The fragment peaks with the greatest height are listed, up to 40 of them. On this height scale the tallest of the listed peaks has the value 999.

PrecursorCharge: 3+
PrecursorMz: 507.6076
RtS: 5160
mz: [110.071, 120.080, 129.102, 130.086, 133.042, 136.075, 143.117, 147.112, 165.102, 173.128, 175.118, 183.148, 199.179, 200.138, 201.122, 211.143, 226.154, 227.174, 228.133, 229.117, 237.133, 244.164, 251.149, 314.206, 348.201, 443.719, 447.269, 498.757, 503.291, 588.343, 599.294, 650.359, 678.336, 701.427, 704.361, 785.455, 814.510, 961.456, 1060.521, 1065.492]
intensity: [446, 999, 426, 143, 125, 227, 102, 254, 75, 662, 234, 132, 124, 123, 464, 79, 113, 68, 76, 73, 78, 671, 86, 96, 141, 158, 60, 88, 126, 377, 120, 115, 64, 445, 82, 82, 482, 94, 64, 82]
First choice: LPLHVC[+57.0215]AC[+57.0215]LNVPK, probability 99%
Monoisotopic mass: 1519.8003 Da; Matched intensity: 36%
Ion assignments:
147.11 y1
244.16 y2
961.46 y8
1060.52 y9
599.29 y10²⁺
704.36 y12²⁺
211.14 b2
129.10 y1-H2O
130.09 y1-NH3
226.15 y2-H2O
183.15 a2
348.20 PLH internal
447.27 PLHV internal
678.34 PLHVC[+57.0215]A internal
110.07 imm. H
133.04 imm. C(cam)

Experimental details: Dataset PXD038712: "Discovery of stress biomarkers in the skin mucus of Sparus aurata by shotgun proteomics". Origin (species): Sparus aurata. The sample: material: skin mucus; treatment: hypoxia. Peptides were produced with trypsin as the protease. MS/MS acquired on Q Exactive.